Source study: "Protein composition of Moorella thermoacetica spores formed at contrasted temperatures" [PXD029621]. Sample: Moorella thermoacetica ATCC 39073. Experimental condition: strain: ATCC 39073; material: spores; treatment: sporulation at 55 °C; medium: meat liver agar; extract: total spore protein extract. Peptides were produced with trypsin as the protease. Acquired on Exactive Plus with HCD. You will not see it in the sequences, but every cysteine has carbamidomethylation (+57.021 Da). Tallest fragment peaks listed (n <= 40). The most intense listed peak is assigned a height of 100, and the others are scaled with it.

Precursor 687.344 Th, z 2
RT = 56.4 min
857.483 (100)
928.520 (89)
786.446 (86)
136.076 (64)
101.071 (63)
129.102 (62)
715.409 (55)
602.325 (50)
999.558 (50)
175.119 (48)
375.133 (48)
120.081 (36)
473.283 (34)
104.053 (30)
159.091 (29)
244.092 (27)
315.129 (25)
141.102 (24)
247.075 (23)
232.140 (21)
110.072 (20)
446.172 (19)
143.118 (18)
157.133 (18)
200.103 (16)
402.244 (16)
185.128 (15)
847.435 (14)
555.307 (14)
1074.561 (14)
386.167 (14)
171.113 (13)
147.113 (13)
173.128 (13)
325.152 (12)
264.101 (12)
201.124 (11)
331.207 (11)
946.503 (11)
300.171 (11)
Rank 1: MDQAAAAIEAAVGR - almost certain, 99%
Calculated mass: 1372.6769 Da
Share of listed intensity explained: 72%
Cleavages seen: 12 of 13
Measured neutral mass: 1372.673 Da
Peak assignments: y1 175.119; y2 232.140; y3 331.207; y4 402.244; y5 473.283; y6 602.325; y7 715.409; y8 786.446; y9 857.483; y10 928.520; y11 999.558; b2 247.075; b3 375.133; b4 446.172; y12-H2O²⁺ 555.307; internal AV-CO 143.118; internal AI-CO 157.133; internal AV 171.113; internal AI 185.128; internal QA 200.103; internal DQ 244.092; internal DQA 315.129; internal DQAA 386.167; imm Q 101.071; imm M 104.053